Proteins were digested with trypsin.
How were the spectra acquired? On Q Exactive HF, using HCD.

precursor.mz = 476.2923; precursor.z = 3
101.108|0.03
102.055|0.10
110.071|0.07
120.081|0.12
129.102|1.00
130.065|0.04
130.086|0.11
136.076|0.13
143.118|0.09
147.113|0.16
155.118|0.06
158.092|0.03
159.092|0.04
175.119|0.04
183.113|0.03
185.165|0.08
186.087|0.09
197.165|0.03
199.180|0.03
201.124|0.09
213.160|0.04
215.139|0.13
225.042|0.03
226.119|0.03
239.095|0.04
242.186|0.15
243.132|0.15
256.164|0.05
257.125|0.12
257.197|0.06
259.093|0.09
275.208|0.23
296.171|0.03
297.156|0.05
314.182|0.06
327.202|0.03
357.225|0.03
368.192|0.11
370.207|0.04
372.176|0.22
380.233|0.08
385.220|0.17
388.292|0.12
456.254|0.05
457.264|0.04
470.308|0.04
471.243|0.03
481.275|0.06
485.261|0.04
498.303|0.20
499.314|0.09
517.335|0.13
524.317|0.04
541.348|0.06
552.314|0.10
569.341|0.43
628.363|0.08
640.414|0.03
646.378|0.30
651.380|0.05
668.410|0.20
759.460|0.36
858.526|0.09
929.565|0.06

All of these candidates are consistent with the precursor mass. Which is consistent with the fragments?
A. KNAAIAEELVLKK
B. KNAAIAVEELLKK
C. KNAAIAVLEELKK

(C)

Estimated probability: 0.99
Peak labels: 147.11: y_1, 275.21: y_2, 388.29: y_3, 517.34: y_4, 646.38: y_5, 759.46: y_6, 380.23: y_6 2+, 858.53: y_7, 929.57: y_8, 314.18: b_3, 385.22: b_4, 498.30: b_5, 569.34: b_6, 668.41: b_7, 129.10: y_1-H2O, 130.09: y_1-NH3, 257.20: y_2-H2O, 628.36: y_5-H2O, 226.12: b_2-NH3, 296.17: b_3-H2O, 297.16: b_3-NH3, 368.19: b_4-NH3, 481.28: b_5-NH3, 552.31: b_6-NH3, 651.38: b_7-NH3, 101.11: a_1, 357.23: a_4, 470.31: a_5, 541.35: a_6, 640.41: a_7, 158.09: NA-CO internal, 185.17: VL-CO internal, 186.09: NA internal, 213.16: VL internal, 215.14: LE-CO internal, 242.19: LK internal, 243.13: LE internal, 256.16: AAI internal, 257.13: NAA internal, 259.09: EE internal, 327.20: AAIA internal, 370.21: NAAI internal, 372.18: LEE internal, 471.24: VLEE internal, 485.26: LEEL internal, 102.06: immonium E